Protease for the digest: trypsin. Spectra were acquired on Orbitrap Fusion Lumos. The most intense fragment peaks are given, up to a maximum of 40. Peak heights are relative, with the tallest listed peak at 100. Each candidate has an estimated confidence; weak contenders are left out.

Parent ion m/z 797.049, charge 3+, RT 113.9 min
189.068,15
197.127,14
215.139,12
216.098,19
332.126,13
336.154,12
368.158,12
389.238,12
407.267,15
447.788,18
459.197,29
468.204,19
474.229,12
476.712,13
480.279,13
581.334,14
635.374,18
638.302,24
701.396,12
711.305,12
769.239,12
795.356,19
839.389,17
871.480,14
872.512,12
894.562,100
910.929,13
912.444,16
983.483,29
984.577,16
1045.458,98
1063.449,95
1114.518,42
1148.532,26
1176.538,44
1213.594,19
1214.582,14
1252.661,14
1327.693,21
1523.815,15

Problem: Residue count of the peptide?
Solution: Length: 21 residues.

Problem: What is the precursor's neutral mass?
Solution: It is 2388.125 Da, since (m/z − 1.00728) × 3 gives that value.

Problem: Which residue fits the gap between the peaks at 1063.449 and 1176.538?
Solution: They sit 113.089 apart, and that matches leucine or isoleucine (L/I) (residue mass 113.084).

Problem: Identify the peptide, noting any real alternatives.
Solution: TEHTQNHSQIVMAEAMTYAVK, high

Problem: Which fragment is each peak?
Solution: 1045.46 = b9-18 | 1063.45 = b9 | 1176.54 = b10 | 1114.52 = y10 | 983.48 = y9 | 459.20 = b8-18^2+ | 638.30 = b11^2+ | 468.20 = b8^2+ | 216.10 = int(SQ) | 1213.59 = y11 | 795.36 = b14-17^2+ | 839.39 = b15^2+ | 912.44 = y8 | 581.33 = y5 | 332.13 = int(MAE) | 480.28 = y4 | 336.15 = int(TYA) | 368.16 = b3 | 711.31 = b6